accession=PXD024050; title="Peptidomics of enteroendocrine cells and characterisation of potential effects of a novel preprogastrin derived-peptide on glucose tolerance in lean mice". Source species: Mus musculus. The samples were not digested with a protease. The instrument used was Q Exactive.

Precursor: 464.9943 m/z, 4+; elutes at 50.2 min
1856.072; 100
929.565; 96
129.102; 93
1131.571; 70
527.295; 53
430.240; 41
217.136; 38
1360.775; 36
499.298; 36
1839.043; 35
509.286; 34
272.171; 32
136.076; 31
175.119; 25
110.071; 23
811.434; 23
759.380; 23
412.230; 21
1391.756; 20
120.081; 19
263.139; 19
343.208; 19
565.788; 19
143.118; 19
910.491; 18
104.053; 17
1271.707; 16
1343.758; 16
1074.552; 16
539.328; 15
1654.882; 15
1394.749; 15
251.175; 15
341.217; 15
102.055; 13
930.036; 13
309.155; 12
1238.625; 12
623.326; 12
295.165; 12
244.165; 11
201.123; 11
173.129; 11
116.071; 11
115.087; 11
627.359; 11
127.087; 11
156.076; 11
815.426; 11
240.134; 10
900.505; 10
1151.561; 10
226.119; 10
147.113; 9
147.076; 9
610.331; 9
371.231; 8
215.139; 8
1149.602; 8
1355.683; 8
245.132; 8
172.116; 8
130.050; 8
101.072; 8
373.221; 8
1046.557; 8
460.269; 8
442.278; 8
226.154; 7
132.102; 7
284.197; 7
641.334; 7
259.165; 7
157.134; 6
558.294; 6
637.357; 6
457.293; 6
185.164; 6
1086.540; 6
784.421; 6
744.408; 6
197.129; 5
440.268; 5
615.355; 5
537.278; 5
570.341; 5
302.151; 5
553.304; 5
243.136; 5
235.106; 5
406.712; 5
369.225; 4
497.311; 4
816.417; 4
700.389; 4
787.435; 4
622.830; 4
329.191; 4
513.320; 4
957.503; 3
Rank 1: MIEKLEKEGSAGGPGTPR [99%]
Modified residues: none
Molecular formula: C78H133N23O27S
Precursor error: +1.0 ppm
Explained intensity: 20%
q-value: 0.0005
Observed mass: 1855.948 Da
Order not shown by the fragments: M1-I2, E3-K4, E6-A11
Annotation:
175.119: y1
272.171: y2
373.221: y3
430.240: y4
527.295: y5
641.334: y7
1355.683: y14
245.132: b2
615.355: b5
412.230: y4-H2O
509.286: y5-H2O
623.326: y7-H2O
217.136: a2
102.055: imm. E
104.053: imm. M